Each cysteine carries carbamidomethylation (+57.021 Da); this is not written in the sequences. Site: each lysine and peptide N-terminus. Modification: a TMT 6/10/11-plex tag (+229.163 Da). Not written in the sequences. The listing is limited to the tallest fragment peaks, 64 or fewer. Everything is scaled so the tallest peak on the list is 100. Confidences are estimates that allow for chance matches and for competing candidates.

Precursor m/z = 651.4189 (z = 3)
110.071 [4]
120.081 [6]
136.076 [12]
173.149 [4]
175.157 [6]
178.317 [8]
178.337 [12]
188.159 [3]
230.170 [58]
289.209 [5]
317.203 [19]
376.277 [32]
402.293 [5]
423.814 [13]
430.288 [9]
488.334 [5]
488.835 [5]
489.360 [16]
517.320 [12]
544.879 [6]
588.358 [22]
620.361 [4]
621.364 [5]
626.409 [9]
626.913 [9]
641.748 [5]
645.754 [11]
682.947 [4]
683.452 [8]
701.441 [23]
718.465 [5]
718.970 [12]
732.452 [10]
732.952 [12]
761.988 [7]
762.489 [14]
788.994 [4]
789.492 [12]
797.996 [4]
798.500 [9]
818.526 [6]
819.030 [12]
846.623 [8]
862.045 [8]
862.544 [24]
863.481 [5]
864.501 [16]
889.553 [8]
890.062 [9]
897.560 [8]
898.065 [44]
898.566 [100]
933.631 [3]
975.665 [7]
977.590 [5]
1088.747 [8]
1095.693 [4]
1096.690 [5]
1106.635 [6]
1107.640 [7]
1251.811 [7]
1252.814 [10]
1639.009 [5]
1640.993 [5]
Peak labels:
mz,ion
376.277,y1 +K
489.360,y2 +L
846.623,y3 +K
423.814,y3++
975.665,y4 +E
488.334,y4++
1088.747,y5 +L
544.879,y5++
1251.811,y6 +Y
626.409,y6++
682.947,y7++ +I
718.465,y8++ +A
761.988,y9++ +S
818.526,y10++ +L
317.203,b1 +S
430.288,b2 +L
517.320,b3 +S
588.358,b4 +A
701.441,b5 +I
864.501,b6 +Y
977.590,b7 +L
1106.635,b8 +E
732.452,b9++ +K
788.994,b10++ +L
289.209,a1
402.293,a2
136.076,immonium Y
230.170,whole tag
488.835,y4++ isotope
626.913,y6++ isotope
732.952,b9++ isotope
762.489,y9++ isotope
1107.640,b8 isotope
1252.814,y6 isotope
Top hit: SLSAIYLEKLK
Confidence: 99%
Modifications: only the fixed ones | Elemental formula: C83[13C]12H161N16[15N]3O23 | Theoretical neutral mass: 1951.2326 Da | Intensity explained: 53% | Bond coverage: 10 of 10 | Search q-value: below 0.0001 | From protein: Plectin (PLEC, Q15149) | Order not fixed by the main ion series: none

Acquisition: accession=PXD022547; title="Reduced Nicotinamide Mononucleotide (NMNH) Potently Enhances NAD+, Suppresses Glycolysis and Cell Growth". The sample is from Homo sapiens. Experimental condition: material: cultured cells. Proteins were cut into peptides with trypsin. These are HCD spectra acquired on Orbitrap Fusion Lumos.